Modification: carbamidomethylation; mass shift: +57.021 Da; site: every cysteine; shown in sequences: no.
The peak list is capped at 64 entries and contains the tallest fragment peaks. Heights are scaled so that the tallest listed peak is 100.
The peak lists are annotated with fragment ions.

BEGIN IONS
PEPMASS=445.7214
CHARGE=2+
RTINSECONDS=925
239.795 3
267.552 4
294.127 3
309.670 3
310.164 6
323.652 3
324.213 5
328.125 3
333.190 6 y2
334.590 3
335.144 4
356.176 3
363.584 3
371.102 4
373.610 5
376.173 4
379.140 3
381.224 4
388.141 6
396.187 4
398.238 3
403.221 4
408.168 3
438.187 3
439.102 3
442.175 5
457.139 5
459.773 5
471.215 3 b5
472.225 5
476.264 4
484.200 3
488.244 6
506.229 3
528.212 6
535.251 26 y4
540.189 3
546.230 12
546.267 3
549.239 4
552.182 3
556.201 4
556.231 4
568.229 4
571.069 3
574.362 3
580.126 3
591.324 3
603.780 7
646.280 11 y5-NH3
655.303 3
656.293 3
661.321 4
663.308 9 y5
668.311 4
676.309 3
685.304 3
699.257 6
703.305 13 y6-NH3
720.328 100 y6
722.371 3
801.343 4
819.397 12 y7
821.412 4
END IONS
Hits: {"AVGQDSWK": 0.99}
Formula: C39H59N11O13 | Calculated mass: 889.4294 Da | Explained intensity: 45% | Backbone bonds with an ion: 6 of 7 | Protein: Zinc dependent phospholipase C/S1-P1 nuclease-family protein (CCNA_01183, A0A0H3C6P5) | Position in protein: 118-125 | Species: Caulobacter vibrioides | Measured neutral mass: 889.428 Da | Stretches of unproven order: W7-K8

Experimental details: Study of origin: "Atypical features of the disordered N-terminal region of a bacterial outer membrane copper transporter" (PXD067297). Biological source: Caulobacter vibrioides NA1000. Sample details: strain: NA1000; medium: PYE. Digestion protease: trypsin. Analysis was carried out on timsTOF Pro.